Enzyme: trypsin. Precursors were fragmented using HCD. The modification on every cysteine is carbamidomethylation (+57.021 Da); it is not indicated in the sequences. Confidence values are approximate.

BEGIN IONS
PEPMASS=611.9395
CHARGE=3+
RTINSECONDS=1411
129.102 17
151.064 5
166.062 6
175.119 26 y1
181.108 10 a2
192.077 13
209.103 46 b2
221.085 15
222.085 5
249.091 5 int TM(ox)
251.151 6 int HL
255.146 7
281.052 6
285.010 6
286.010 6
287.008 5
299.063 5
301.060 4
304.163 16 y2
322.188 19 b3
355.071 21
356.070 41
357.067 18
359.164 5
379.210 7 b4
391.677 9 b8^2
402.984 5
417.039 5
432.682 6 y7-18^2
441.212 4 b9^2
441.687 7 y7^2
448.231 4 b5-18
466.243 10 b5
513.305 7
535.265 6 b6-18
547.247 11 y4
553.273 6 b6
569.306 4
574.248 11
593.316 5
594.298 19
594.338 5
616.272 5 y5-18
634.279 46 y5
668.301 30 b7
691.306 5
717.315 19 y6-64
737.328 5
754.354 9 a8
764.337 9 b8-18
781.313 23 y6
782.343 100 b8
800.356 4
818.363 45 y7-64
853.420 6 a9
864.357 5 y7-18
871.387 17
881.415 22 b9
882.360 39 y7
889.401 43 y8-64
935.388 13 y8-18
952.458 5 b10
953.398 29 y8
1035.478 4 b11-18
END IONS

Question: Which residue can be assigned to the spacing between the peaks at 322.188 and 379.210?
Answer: The distance between the peaks is 57.022, which fits the residue mass of glycine (G), 57.021.

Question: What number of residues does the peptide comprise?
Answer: The peptide is 17 residues long.

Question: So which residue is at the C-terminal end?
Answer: That is arginine (R).

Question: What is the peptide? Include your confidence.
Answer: AHLGSSDNVATM(ox)SNEER (very strong, 99%)

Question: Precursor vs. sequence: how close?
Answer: The theoretical m/z is 611.9392, which gives an error of +0.4 ppm.

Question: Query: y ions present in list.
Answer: y1, y2, y4, y5, y6, y7 and y8.

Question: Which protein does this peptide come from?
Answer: Soluble lamin-associated protein of 75 kDa (FAM169A, Q9Y6X4), residues 522 to 538.